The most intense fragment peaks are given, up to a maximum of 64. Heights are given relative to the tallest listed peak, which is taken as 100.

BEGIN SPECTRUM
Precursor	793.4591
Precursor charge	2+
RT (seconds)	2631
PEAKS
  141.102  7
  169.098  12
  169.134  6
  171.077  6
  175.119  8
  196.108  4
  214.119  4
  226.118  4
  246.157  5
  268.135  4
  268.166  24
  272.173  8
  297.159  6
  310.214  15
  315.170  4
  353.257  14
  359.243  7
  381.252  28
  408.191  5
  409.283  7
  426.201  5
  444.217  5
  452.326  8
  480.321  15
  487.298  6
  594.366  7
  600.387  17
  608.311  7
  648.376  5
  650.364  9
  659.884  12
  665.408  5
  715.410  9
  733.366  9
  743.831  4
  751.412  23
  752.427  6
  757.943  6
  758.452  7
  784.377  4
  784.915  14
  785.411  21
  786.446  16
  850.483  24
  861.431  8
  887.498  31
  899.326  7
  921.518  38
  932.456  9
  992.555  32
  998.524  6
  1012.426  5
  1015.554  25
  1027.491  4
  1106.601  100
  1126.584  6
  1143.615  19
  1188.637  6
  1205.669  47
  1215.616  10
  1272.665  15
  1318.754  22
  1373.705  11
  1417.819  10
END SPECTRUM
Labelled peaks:
175.119 y1
272.173 y2
487.298 y4
650.364 y5
751.412 y6
850.483 y7
921.518 y8
992.555 y9
1106.601 y10
1205.669 y11
1318.754 y12
659.884 y12^2
1417.819 y13
757.943 y14^2
169.098 b2
268.166 b3
381.252 b4
480.321 b5
594.366 b6
1188.637 y11-17
648.376 b7-17
141.102 a2
353.257 a4
452.326 a5
214.119 int. VN
310.214 int. PVL
409.283 int. PVLV
Suggested sequence: APVLVNAAVTYSKPR
ID confidence: confident
Other possibilities: n/a
Molecular formula: C72H120N20O20 | Mass error: +3.1 ppm | Matched intensity: 60% | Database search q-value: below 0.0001 | Protein: ATP synthase F(0) complex subunit g, mitochondrial (ATP5MG, A0A287A725) | Protein positions: 12-26

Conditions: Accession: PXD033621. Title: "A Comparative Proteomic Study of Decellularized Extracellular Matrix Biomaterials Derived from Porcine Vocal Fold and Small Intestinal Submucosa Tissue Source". The sample material stems from Sus scrofa. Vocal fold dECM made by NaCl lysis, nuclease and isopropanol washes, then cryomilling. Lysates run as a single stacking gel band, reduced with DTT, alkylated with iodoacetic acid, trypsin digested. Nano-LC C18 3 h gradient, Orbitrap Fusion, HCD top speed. Sample conditions: material: vocal fold; treatment: decellularized. The peptides come from proteins digested with trypsin. Spectra were acquired on Orbitrap Fusion.